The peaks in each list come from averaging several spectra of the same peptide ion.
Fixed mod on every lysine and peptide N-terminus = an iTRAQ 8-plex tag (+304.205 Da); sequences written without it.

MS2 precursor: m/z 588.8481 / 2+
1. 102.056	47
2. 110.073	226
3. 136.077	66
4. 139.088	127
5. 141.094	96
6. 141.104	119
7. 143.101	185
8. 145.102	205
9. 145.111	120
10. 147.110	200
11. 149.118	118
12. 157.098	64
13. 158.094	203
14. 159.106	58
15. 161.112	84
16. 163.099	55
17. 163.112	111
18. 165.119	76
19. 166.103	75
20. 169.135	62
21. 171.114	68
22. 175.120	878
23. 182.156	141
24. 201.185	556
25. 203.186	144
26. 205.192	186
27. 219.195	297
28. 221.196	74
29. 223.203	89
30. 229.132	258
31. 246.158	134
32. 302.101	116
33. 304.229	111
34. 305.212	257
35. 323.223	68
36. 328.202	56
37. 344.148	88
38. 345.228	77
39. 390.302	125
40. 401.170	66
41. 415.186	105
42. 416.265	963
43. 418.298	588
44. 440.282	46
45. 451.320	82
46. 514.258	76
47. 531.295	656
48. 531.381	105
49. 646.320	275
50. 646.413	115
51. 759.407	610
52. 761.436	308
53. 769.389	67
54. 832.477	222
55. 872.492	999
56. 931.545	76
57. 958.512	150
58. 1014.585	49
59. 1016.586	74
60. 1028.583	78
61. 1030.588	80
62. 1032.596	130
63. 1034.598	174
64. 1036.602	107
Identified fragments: 158.094 (y1-NH3+), 171.114 (internal-AV), 175.120 (y1+), 229.132 (y2-NH3+), 246.158 (y2+), 302.101 (internal-DDA), 305.212 (intact tag), 328.202 (y3-NH3+), 344.148 (internal-IDD), 345.228 (y3+), 390.302 (a1+), 401.170 (internal-DDAV), 415.186 (internal-IDDA), 416.265 (y4+), 418.298 (b1+), 531.295 (y5+), 531.381 (b2+), 646.320 (y6+), 646.413 (b3+), 759.407 (y7+), 761.436 (b4+), 832.477 (b5+), 931.545 (b6+)
Candidate: IIDDAVAR [very strong]
PTMs: only the fixed ones; Share of listed intensity explained: 52%; Bonds covered: 7 of 7; Source protein: GMP synthase [glutamine-hydrolyzing] (guaA, P04079); Residues: 213-220; Order not shown by the fragments: none

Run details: Taxonomy: Escherichia coli. Peptide fragmentation: HCD.